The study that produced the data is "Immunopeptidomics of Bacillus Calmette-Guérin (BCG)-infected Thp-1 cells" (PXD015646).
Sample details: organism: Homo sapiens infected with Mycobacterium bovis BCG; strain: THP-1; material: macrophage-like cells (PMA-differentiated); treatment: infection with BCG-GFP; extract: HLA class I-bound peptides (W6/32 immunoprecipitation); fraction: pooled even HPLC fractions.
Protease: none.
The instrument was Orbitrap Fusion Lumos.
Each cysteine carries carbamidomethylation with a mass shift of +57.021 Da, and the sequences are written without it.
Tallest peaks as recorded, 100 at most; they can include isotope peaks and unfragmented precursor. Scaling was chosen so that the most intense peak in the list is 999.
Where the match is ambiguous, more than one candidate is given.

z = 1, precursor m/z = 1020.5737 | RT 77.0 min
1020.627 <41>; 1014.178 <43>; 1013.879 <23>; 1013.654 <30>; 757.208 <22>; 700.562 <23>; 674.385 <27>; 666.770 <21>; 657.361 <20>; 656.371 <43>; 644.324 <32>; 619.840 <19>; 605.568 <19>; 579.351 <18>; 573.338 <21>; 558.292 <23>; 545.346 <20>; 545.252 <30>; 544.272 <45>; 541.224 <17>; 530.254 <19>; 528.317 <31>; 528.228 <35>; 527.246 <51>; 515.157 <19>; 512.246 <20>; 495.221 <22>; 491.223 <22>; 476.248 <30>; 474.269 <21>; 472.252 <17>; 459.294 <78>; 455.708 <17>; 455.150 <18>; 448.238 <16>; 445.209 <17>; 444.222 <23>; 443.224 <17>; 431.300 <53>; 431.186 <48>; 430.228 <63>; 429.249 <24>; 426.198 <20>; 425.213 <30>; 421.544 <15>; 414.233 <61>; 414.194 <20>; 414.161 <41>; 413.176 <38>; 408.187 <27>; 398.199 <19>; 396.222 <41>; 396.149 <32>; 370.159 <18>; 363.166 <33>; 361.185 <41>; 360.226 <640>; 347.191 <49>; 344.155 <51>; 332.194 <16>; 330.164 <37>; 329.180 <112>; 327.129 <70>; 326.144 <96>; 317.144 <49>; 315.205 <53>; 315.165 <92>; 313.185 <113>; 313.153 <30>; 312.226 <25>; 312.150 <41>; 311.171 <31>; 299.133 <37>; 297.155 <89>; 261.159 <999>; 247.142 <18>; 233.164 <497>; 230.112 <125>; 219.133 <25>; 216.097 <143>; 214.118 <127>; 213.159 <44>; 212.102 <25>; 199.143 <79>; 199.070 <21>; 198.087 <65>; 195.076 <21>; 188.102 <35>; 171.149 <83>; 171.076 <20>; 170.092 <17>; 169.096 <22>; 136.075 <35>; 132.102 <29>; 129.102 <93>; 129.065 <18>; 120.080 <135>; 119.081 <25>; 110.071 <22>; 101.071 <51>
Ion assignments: y1 +L = 132.102 | y2 +S = 219.133 | y3 +Q = 347.191 | y4 +T = 448.238 | b2 +FI = 261.159 | b3 +V = 360.226 | b4 +V = 459.294 | b5 +N = 573.338 | b6 +T = 674.385 | y3-H2O = 329.180 | y4-H2O = 430.228 | y5-H2O = 544.272 | y5-NH3 = 545.252 | y6-NH3 = 644.324 | b6-H2O = 656.371 | b6-NH3 = 657.361 | a2 = 233.164 | a4 = 431.300 | a5 = 545.346 | int. VV-CO = 171.149 | int. NT-CO = 188.102 | int. NT-H2O = 198.087 | int. VV = 199.143 | int. TQ-H2O = 212.102 | int. IV = 213.159 | int. VN = 214.118 | int. NT = 216.097 | int. TQ = 230.112 | int. VNT-H2O = 297.155 | int. TQS-H2O = 299.133 | int. IVV = 312.226 | int. VVN = 313.185 | int. VNT = 315.165 | int. TQS = 317.144 | int. NTQ-H2O = 326.144 | int. NTQ = 344.155 | int. VVNT = 414.233 | int. NTQS = 431.186 | int. VNTQ = 443.224 | immonium Q = 101.071 | immonium F = 120.080
ID: FIVVNTQSL
Conf.: confident
Mods: none | Precursor mass error: +1.3 ppm | Cleavages seen: 7 of 8 | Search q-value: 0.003 | Protein: Ligand-dependent nuclear receptor-interacting factor 1 (LRIF1, Q5T3J3) | Position in protein: 162-170 | Neutral mass: 1019.566 Da | Order taken from the database: F1-I2